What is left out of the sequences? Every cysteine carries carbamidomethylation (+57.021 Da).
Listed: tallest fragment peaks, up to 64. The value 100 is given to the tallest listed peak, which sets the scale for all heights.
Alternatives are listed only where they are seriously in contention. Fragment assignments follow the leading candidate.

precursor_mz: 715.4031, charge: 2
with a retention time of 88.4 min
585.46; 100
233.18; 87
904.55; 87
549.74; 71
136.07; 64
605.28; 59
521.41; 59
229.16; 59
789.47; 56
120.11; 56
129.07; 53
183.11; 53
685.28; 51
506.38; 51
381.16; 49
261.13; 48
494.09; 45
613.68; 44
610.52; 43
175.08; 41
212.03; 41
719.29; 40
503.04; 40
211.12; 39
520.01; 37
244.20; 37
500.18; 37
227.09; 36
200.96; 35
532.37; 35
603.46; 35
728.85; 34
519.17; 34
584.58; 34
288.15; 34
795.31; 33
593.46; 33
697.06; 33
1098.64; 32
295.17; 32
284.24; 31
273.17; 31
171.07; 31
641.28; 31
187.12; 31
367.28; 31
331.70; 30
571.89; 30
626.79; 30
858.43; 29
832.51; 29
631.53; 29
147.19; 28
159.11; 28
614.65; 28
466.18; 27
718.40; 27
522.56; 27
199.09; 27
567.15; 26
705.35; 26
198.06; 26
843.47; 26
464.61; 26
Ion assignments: y_1 (175.08), a_2 (233.18), b_2 (261.13), y_2 (288.15), y_4 (506.38), y_9++ (521.41), y_10++ (549.74), y_11++ (585.46), y_5 (605.28), b_6 (641.28), y_6 (718.40), y_7 (789.47), y_8 (904.55), y_10 (1098.64)
Candidates:
* FLAGHDAIVAFLR | 99%
Chemical formula: C68H104N18O16
Calculated mass: 1428.7878 Da
Mass error: +2.7 ppm
Bond coverage: 10 of 12
Observed mass: 1428.792 Da
Residues whose order the peaks leave open: F1-L2, A10-F11

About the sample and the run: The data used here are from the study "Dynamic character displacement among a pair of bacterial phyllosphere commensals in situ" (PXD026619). Organisms in this study: Rhizobium sp. Leaf68 and Sphingomonas sp. Leaf257. Proteins were subjected to digestion with trypsin. Measured on Orbitrap Fusion (HCD). Fragment m/z values are accurate only to about 0.5.